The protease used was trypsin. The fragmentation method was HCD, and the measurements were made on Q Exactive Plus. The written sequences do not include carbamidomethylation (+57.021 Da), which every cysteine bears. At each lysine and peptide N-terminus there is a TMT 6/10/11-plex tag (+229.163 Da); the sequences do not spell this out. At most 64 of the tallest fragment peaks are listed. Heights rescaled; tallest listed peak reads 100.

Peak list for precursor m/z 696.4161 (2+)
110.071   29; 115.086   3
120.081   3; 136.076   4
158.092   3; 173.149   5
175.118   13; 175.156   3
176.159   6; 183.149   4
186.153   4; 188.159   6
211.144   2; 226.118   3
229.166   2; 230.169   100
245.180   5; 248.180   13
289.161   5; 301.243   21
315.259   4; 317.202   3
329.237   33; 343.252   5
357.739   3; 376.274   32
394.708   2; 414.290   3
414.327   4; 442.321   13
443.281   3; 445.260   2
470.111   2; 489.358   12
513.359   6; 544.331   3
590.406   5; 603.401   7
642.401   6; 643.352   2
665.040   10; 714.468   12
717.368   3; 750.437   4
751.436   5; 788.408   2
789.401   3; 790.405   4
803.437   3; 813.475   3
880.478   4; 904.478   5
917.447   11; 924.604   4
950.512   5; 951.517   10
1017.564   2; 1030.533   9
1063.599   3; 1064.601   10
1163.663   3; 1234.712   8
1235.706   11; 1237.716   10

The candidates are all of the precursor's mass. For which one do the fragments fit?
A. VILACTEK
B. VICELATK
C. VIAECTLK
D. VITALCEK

C (VIAECTLK). b and y ions that find a matching peak: 5 for A, 5 for B, 10 for C and 5 for D.

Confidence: secure
Peak assignments: whole tag at 230.169 | a1 at 301.243 | b1 at 329.237 | y1 at 376.274 | a2 at 414.327 | b2 at 442.321 | y2 at 489.358 | b3 at 513.359 | y3 at 590.406 | b4 at 642.401 | y4 at 750.437 | y6 at 950.512 | y7 at 1063.599